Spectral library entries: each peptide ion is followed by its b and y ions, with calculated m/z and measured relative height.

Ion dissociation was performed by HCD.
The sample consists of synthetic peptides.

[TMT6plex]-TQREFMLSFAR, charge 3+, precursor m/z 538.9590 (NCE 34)
(175.119 75) y1
(308.192 25) b3^2
(372.714 25) b4^2
(480.257 50) y4
(511.768 25) b6^2
(568.310 25) b7^2
(593.341 75) y5
(611.826 100) b8^2
(685.360 75) b9^2
(720.879 50) b10^2
(724.381 25) y6
(871.449 25) y7

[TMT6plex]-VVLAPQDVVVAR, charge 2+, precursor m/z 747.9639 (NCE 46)
(175.119 59) y1
(246.156 14) y2
(329.239 100) b1
(345.224 9) y3
(428.307 77) b2
(444.293 8) y4
(541.391 54) b3
(543.361 47) y5
(612.428 59) b4
(658.388 5) y6
(786.447 1) y7
(837.540 1) b6
(883.500 10) y8
(952.567 10) b7
(954.537 6) y9
(1051.635 1) b8
(1067.621 4) y10
(1166.689 4) y11

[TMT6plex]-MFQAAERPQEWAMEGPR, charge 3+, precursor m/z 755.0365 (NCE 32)
(175.119 49) y1
(272.172 4) y2
(329.193 85) y3
(361.211 25) b1
(508.279 15) b2
(532.281 41) b7^2
(589.276 7) y5
(600.777 10) y10^2
(636.338 20) b3
(660.313 11) y6
(678.828 24) y11^2
(707.375 22) b4
(709.358 25) b10^2
(743.349 8) y12^2
(778.412 22) b5
(778.867 6) y13^2
(802.398 21) b11^2
(814.386 14) y14^2
(837.917 41) b12^2
(846.393 25) y7
(878.415 15) y15^2
(903.437 46) b13^2
(907.455 21) b6
(951.949 51) y16^2
(967.958 100) b14^2
(975.435 21) y8
(996.469 29) b15^2
(1044.995 24) b16^2
(1200.547 49) y10

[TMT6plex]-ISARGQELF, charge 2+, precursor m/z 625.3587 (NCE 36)
(166.086 19) y1
(279.170 13) y2
(329.216 12) b4^2
(343.254 19) b1
(357.727 12) b5^2
(421.756 9) b6^2
(430.286 10) b2
(486.277 100) b7^2
(501.323 25) b3
(542.819 37) b8^2
(657.424 4) b4
(714.446 15) b5
(749.394 4) y6
(820.431 9) y7
(842.505 3) b6
(907.463 55) y8
(971.547 14) b7
(1084.631 2) b8

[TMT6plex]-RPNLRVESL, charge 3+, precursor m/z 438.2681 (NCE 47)
(132.102 100) y1
(193.639 26) b1^2
(219.134 39) y2
(299.187 53) b3^2
(355.729 34) b4^2
(386.271 18) b1
(433.780 8) b5^2
(464.267 55) y8^2
(483.324 13) b2
(597.367 11) b3
(603.346 16) y5
(710.451 29) b4
(716.430 5) y6
(830.473 5) y7
(927.526 16) y8

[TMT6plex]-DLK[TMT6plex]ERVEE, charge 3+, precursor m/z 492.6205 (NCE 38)
(148.060 27) y1
(277.103 6) y2
(345.197 62) b1
(376.171 2) y3
(408.273 100) b3^2
(458.281 12) b2
(472.794 71) b4^2
(509.790 9) y6^2
(532.273 26) y4
(566.332 94) y7^2

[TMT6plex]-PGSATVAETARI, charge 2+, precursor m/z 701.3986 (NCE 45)
(132.102 5) y1
(288.203 13) y2
(359.240 15) y3
(384.244 18) b2
(460.288 38) y4
(471.276 25) b3
(542.314 48) b4
(643.361 100) b5
(660.367 11) y6
(742.430 64) b6
(759.436 9) y7
(813.467 44) b7
(860.484 16) y8
(942.509 32) b8
(1075.574 14) y11
(1114.594 14) b10

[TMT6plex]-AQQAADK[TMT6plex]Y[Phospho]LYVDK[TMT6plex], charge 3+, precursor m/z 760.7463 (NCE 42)
(301.207 40) b1
(376.276 100) y1
(429.266 38) b2
(491.303 32) y2
(557.324 33) b3
(586.345 14) b7^2
(590.371 23) y3
(628.362 23) b4
(699.399 17) b5
(707.860 10) b8^2
(733.907 14) y7^2
(753.434 24) y4
(764.402 7) b9^2
(791.420 2) y8^2
(814.426 44) b6
(845.934 5) b10^2
(862.457 3) y10^2
(866.518 11) y5
(895.468 3) b11^2
(952.982 5) b12^2
(1109.548 4) y6

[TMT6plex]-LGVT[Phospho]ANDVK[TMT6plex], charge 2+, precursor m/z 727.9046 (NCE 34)
(343.254 52) b1
(376.276 64) y1
(400.276 38) b2
(475.344 100) y2
(499.344 38) b3
(590.371 15) y3
(704.414 16) y4
(775.451 46) y5
(980.465 6) b7
(1079.534 3) b8

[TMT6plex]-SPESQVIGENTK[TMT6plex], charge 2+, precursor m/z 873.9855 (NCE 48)
(317.202 100) b1
(376.276 44) y1
(414.255 3) b2
(477.323 22) y2
(543.298 36) b3
(591.366 19) y3
(630.330 28) b4
(720.409 4) y4
(758.388 47) b5
(777.430 20) y5
(857.457 11) b6
(890.514 8) y6
(989.583 1) y7

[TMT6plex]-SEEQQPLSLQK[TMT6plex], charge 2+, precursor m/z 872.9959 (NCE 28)
(317.202 8) b1
(376.276 26) y1
(446.245 15) b2
(504.334 24) y2
(575.287 25) b3
(617.418 17) y3
(703.346 28) b4
(704.450 23) y4
(817.534 5) y5
(831.405 82) b5
(914.587 100) y6
(928.457 5) b6
(1041.541 14) b7
(1042.646 12) y7
(1128.573 10) b8
(1170.704 12) y8
(1241.657 6) b9
(1299.747 6) y9
(1369.716 9) b10

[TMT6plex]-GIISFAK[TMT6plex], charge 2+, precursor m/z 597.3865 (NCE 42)
(287.192 81) b1
(376.276 53) y1
(400.276 100) b2
(447.313 41) y2
(513.360 48) b3
(594.381 25) y3
(600.392 48) b4
(681.413 50) y4
(747.460 21) b5
(794.497 23) y5
(818.497 13) b6
(907.581 5) y6

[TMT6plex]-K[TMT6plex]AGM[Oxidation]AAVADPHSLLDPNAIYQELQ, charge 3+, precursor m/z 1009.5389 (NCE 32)
(147.076 38) y1
(260.160 29) y2
(389.203 5) y3
(431.765 2) b4^2
(467.283 3) b5^2
(502.802 9) b6^2
(517.262 6) y4
(552.336 9) b7^2
(587.428 4) b1
(587.855 5) b8^2
(645.368 100) b9^2
(658.465 2) b2
(680.325 4) y5
(693.894 2) b10^2
(762.424 8) b11^2
(805.940 6) b12^2
(862.482 5) b13^2
(919.024 8) b14^2
(976.537 33) b15^2
(1004.596 1) b6
(1075.542 2) y9
(1082.085 3) b17^2
(1103.665 3) b7
(1117.604 9) b18^2
(1174.146 7) b19^2
(1255.677 2) b20^2
(1289.729 16) b9

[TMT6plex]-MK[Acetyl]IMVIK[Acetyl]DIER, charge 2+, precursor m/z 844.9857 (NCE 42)
(175.119 100) y1
(304.162 12) y2
(361.211 81) b1
(417.246 91) y3
(531.316 86) b2
(532.273 12) y4
(644.400 63) b3
(702.378 8) y5
(775.441 65) b4
(815.462 10) y6
(874.509 46) b5
(914.531 12) y7
(987.593 15) b6
(1045.571 21) y8
(1157.699 4) b7
(1158.655 12) y9
(1272.726 5) b8
(1328.761 10) y10